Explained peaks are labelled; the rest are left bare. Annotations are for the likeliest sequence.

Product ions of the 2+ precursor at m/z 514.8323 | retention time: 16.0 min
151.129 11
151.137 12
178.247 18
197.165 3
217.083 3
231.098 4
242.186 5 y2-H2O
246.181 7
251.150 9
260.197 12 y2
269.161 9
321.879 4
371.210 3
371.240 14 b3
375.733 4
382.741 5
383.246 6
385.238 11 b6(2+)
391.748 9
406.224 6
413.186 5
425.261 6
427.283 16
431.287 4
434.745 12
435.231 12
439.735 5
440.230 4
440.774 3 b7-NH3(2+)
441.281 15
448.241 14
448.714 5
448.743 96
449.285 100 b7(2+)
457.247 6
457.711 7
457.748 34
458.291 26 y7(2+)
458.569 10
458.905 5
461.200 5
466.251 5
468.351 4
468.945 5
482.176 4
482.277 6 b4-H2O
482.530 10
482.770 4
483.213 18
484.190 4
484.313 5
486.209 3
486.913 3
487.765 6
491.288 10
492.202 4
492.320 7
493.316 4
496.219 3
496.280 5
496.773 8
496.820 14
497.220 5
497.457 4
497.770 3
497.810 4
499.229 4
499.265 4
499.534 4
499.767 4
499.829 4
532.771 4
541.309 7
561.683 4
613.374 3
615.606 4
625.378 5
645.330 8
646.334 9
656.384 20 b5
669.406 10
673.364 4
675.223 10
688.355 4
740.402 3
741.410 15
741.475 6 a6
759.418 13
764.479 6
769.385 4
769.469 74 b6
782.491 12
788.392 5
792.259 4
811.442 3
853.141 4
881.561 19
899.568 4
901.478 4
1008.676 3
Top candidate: LRTERLKI
Chance of being right: 35%
Other contenders: SRKQGVIKL (25%); other (40%)
Another sequence also explains some of the peaks.
Observed mass: 1027.650 Da

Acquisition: Organism(s): Homo sapiens. Sample conditions: material: CD34-enriched hematopoietic progenitor cells from mobilized blood; clinical group: benign (no hematological malignancy); extract: HLA class I peptides (W6/32 immunoaffinity); method: nano-LC-MS/MS, Orbitrap Fusion Lumos, CID, positive. Sample preparation did not include digestion with a protease. Precursors were fragmented using CID.